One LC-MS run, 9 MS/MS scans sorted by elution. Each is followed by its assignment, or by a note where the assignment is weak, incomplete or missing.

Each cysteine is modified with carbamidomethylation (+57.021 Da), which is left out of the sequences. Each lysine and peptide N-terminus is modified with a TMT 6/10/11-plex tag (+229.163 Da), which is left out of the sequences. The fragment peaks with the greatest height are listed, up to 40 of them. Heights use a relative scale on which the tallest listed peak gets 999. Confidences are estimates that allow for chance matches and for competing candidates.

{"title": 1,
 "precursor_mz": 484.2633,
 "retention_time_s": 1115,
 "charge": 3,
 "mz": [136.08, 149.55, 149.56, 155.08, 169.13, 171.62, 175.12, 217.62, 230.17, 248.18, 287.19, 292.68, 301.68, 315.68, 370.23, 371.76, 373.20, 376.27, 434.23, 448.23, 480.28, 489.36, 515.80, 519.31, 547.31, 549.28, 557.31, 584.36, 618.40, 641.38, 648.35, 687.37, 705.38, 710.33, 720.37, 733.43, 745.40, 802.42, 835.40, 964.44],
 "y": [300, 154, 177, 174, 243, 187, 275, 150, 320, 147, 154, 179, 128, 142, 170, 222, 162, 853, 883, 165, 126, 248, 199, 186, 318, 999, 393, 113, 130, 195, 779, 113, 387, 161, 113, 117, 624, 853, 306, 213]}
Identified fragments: {"y1 +R": 175.12, "y3 +CL": 448.23, "y4 +T": 549.28, "y6 +PV": 745.40, "y6 2+": 373.20, "b1 +G": 287.19, "b2 +M[+15.9949]": 434.23, "b3 +L": 547.31, "b5 +TG": 705.38, "b2-CH4SO": 370.23, "b4-CH4SO": 584.36, "b5-CH4SO": 641.38, "b5-H2O": 687.37, "a3": 519.31, "int GP": 155.08, "cleaved tag": 230.17}
Peptide matches:
- GM[+15.9949]LTGPVTCLR selected as M+1 [0.99]

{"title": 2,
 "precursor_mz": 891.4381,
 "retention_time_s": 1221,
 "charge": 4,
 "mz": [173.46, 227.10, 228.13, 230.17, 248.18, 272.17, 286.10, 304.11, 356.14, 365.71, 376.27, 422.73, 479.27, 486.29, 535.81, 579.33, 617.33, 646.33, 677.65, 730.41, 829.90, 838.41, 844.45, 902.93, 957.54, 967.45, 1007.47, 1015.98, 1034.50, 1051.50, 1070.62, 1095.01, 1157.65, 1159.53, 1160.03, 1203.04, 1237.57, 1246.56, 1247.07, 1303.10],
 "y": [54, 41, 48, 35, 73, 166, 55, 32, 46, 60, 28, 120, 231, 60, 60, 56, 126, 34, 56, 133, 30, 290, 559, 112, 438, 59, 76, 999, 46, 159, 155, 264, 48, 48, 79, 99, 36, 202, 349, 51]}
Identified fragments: {"y2 +PR": 272.17, "y9": 1034.50, "y11 2+ +TR": 646.33, "y15 2+": 838.41, "y16 2+ +E": 902.93, "y17 2+ +E": 967.45, "y18 2+ +P": 1015.98, "y18 3+": 677.65, "y19 2+ +A": 1051.50, "y20 2+ +S": 1095.01, "y21 2+ +E": 1159.53, "y22 2+ +S": 1203.04, "y23 2+ +S": 1246.56, "y24 2+ +I": 1303.10, "b2 +QQ": 486.29, "b3 +M": 617.33, "b4 +L": 730.41, "b5 +N": 844.45, "b6 +I": 957.54, "b7 +I": 1070.62, "b8 +S": 1157.65, "y15-NH3 2+": 829.90, "y18-NH3 2+": 1007.47, "y23-H2O 2+": 1237.57, "int PE": 227.10, "int LN": 228.13, "int SSE-H2O": 286.10, "int SSE": 304.11, "int PEE": 356.14, "cleaved tag": 230.17, "y21 2+ isotope": 1160.03, "y23 2+ isotope": 1247.07}
Peptide matches:
- QQMLNIISSESAPEEPASETRPAAEQHEPR selected as M+1 [0.99]

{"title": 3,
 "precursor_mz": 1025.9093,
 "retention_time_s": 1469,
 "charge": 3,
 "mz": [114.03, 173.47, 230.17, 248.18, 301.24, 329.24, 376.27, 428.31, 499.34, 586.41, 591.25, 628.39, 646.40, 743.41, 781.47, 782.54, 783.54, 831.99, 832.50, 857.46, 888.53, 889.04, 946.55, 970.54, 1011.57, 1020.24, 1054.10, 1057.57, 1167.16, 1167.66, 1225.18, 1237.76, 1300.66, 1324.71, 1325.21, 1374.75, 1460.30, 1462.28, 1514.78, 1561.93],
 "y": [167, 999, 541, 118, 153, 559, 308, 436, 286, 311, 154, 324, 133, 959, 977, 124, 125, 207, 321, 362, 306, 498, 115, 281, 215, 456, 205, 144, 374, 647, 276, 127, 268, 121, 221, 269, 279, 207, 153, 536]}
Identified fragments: {"y1 +K": 376.27, "y3 +PI": 586.41, "y5 +PV": 782.54, "y11": 1237.76, "y15": 1561.93, "y15 2+": 781.47, "y16 2+ +T": 831.99, "y17 2+ +L": 888.53, "y22 2+": 1167.16, "y25 2+ +AEN[+0.9840]": 1324.71, "b1 +V": 329.24, "b2 +V": 428.31, "b3 +A": 499.34, "b4 +E": 628.39, "b5 +N[+0.9840]": 743.41, "b6 +N": 857.46, "b7 +L": 970.54, "b8 +S": 1057.57, "b10 +QD": 1300.66, "b12 +LT": 1514.78, "a1": 301.24, "prec-NH3 3+": 1020.24, "cleaved tag": 230.17, "y5 isotope": 783.54, "y16 2+ isotope": 832.50, "y17 2+ isotope": 889.04, "y22 2+ isotope": 1167.66, "y25 2+ isotope": 1325.21}
Peptide matches:
- VVAEN[+0.9840]NLSQDLTPGGIAGGGGRPVPIK [0.98]

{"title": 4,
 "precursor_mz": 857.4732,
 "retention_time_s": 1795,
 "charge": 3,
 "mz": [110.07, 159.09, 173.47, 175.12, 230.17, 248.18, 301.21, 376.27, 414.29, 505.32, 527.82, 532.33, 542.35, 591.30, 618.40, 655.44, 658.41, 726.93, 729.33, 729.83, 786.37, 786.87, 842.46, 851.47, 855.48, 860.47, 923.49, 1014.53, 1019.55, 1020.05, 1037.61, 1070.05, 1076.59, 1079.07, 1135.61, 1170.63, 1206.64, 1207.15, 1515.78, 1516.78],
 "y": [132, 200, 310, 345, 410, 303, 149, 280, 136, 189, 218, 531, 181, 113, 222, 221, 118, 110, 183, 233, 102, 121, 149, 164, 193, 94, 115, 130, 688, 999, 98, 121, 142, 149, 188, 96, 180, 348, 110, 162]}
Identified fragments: {"y1 +R": 175.12, "y4 +IMI": 532.33, "y7 +VND": 860.47, "y13": 1515.78, "y17 2+": 1014.53, "b1 +A": 301.21, "b2 +L": 414.29, "b3 +Q": 542.35, "b4 +L": 655.44, "b7 2+ +WGR": 527.82, "b11 2+": 726.93, "b13 2+ +QE": 855.48, "b16 2+ +VND": 1019.55, "y7-H2O": 842.46, "y18-NH3 2+": 1070.05, "b7-NH3": 1037.61, "prec-NH3 3+": 851.47, "imm(W)": 159.09, "cleaved tag": 230.17, "b16 2+ isotope": 1020.05, "y13 isotope": 1516.78}
Peptide matches:
- ALQLWGRPTTVQEVNDIMIR selected as M+1 [0.90]

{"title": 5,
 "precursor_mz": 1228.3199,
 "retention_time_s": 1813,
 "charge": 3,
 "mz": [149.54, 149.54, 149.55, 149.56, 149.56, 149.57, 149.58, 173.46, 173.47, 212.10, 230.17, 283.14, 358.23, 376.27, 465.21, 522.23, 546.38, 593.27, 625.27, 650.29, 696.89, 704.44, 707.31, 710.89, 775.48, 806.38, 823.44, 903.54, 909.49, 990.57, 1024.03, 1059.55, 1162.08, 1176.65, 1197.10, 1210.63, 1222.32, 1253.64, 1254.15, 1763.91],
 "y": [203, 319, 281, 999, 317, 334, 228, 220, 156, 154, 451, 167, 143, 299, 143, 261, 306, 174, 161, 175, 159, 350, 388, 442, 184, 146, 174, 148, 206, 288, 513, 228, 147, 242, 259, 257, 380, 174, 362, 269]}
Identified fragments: {"y1 +K": 376.27, "y3 +GL": 546.38, "y5 +SA": 704.44, "y6 +A": 775.48, "y7 +Q": 903.54, "y8 +S": 990.57, "y9 +W": 1176.65, "b1 +Q": 358.23, "b11 2+": 710.89, "b14 2+ +PGA": 823.44, "b16 2+ +TA": 909.49, "b19 2+ +GGD": 1024.03, "b20 2+ +A": 1059.55, "b23 2+ +FGA": 1197.10, "b24 2+ +L": 1253.64, "prec-NH3 3+": 1222.32, "cleaved tag": 230.17, "b24 2+ isotope": 1254.15}
Peptide matches:
- QSTASSGAGSKPGATAGGDAFGALWSQASAGLK selected as M+1 [0.90]

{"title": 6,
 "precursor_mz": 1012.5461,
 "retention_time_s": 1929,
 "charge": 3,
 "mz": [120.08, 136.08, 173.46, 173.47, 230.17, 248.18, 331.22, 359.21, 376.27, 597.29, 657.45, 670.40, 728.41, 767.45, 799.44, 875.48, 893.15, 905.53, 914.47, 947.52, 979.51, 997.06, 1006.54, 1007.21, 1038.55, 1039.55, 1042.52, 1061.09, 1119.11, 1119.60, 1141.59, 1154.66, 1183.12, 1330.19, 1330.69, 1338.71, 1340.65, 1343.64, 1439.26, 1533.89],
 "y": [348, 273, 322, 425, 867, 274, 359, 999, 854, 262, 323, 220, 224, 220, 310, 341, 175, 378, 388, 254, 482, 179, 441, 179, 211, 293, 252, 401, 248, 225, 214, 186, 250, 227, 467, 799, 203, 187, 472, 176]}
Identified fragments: {"y1 +K": 376.27, "y6": 905.53, "y11": 1533.89, "y11 2+": 767.45, "y14 2+ +MQT": 947.52, "y15 2+ +V": 997.06, "y16 2+ +Q": 1061.09, "y18 2+ +ED": 1183.12, "y21 2+ +PTL": 1338.71, "b1 +E": 359.21, "b4 +PTL": 670.40, "b5 +E": 799.44, "b6 +D": 914.47, "b7 +Q": 1042.52, "b8 +V": 1141.59, "b21 2+": 1330.19, "a1": 331.22, "prec-NH3 3+": 1006.54, "imm(F)": 120.08, "imm(Y)": 136.08, "cleaved tag": 230.17, "b21 2+ isotope": 1330.69}
Peptide matches:
- EPTLEDQVMQTPYLVRPFGLDK selected as M+1 [0.90]

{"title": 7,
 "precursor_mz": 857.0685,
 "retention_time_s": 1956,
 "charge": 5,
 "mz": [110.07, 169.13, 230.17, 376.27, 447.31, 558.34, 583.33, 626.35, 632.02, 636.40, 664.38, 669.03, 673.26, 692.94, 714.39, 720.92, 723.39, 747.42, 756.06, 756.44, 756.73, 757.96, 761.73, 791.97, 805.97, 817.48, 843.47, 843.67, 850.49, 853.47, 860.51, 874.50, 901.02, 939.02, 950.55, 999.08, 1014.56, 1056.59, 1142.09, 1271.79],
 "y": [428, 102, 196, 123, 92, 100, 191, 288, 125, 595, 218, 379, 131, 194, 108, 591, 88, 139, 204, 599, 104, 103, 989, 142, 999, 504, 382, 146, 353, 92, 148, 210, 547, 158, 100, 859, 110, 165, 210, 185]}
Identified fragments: {"y1 +K": 376.27, "y2 +A": 447.31, "y5 +PSW": 817.48, "y7 +PK": 1271.79, "y7 2+": 636.40, "y8 2+ +L": 692.94, "y11 2+ +GEE": 850.49, "y12 2+ +T": 901.02, "y13 2+ +V": 950.55, "y14 2+ +P": 999.08, "y15 2+ +D": 1056.59, "b11 2+": 720.92, "b12 2+ +A": 756.44, "b13 2+ +V": 805.97, "b14 2+ +H": 874.50, "b14 3+": 583.33, "b15 2+ +E": 939.02, "b15 3+": 626.35, "b16 3+ +Q": 669.03, "b17 3+ +Y": 723.39, "b18 2+ +D": 1142.09, "b18 3+": 761.73, "b12-H2O 2+": 747.42, "imm(H)": 110.07, "cleaved tag": 230.17}
Peptide matches:
- ALLASLREEIDAVHEQYDPVTGEELPKPSWAK selected as M+2 [0.99]

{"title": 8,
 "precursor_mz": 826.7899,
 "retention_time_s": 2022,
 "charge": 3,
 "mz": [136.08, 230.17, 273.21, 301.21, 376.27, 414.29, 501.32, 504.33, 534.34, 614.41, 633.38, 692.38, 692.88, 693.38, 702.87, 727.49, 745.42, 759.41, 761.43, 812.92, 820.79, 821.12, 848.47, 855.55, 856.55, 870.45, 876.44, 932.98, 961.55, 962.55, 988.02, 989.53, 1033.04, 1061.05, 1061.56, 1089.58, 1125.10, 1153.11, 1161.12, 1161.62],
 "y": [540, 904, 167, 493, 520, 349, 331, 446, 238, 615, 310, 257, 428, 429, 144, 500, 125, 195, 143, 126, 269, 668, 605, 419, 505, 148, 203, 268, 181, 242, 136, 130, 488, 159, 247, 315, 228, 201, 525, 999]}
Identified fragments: no ion series assigned
Peptide matches: none found

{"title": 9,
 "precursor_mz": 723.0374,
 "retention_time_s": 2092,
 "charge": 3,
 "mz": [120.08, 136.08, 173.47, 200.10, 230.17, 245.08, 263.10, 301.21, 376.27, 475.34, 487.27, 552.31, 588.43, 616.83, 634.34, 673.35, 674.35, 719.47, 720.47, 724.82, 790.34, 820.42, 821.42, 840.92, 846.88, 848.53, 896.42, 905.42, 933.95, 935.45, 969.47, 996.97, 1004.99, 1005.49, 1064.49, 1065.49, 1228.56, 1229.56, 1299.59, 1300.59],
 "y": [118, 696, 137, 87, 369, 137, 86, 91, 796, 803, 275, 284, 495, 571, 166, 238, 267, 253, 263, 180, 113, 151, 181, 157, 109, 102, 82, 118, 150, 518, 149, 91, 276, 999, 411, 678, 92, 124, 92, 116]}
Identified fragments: no ion series assigned
Peptide matches: none found

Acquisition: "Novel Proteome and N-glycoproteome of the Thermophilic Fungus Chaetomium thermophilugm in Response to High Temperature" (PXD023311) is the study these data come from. Taxon: Thermochaetoides thermophila. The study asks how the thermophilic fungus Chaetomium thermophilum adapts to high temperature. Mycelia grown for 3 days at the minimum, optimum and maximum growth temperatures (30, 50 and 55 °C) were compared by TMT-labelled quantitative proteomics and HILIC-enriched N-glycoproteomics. Conditions of this sample: strain: CGMCC 3.17990; material: mycelium; medium: CCM medium; time: 3 days growth; temperature: 30, 50 and 55 °C mixed in one TMT set; fraction: 5. The proteins were cleaved with trypsin. The measurements used Q Exactive Plus as the mass spectrometer and HCD for fragmentation.